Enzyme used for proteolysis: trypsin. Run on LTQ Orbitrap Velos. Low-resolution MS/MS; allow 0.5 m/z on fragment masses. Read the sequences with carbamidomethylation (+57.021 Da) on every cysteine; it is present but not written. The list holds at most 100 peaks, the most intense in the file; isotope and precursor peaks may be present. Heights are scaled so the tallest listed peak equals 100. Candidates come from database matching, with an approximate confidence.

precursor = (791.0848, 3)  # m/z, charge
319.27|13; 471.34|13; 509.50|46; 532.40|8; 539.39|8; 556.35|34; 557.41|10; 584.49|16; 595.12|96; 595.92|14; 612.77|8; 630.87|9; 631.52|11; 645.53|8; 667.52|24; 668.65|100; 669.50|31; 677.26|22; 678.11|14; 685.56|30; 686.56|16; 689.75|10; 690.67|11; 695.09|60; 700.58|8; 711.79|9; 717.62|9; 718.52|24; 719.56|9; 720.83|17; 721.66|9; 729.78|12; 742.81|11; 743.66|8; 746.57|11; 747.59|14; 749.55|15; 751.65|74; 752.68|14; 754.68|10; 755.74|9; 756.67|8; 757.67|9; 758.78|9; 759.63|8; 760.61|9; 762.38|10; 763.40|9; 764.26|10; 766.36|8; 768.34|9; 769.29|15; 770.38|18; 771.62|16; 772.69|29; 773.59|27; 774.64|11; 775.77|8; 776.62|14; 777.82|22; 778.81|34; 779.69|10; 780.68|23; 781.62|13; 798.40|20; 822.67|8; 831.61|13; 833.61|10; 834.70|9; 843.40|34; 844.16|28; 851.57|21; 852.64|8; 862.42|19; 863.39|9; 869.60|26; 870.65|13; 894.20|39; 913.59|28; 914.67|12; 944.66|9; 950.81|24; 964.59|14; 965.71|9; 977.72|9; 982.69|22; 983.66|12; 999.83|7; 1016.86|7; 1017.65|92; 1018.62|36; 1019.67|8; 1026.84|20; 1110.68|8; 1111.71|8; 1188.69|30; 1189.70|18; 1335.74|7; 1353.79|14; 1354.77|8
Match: IEEVLTLALQNEPSGMQVVTAK isolated at M+1 - high
Mods: none | Chemical formula: C103H176N26O35S
Annotated peaks: 319.27 is y3; 471.34 is b4; 509.50 is y10++; 584.49 is b5; 612.77 is b11++; 630.87 is y12++; 645.53 is y6; 668.65 is b12-H2O++; 685.56 is b6; 686.56 is b6 13C; 695.09 is y13++; 751.65 is y14++; 776.62 is y7; 798.40 is b7 or b15++; 833.61 is y8; 843.40 is y16++; 851.57 is b8-H2O; 852.64 is b8-H2O 13C; 869.60 is b8; 870.65 is b8 13C; 894.20 is y17++; 950.81 is y18++; 964.59 is b9-H2O; 965.71 is b9-H2O 13C; 982.69 is b9; 983.66 is b9 13C; 1017.65 is y10; 1018.62 is y10 13C; 1026.84 is b19++; 1110.68 is b10; 1335.74 is b12-H2O; 1353.79 is b12; 1354.77 is b12 13C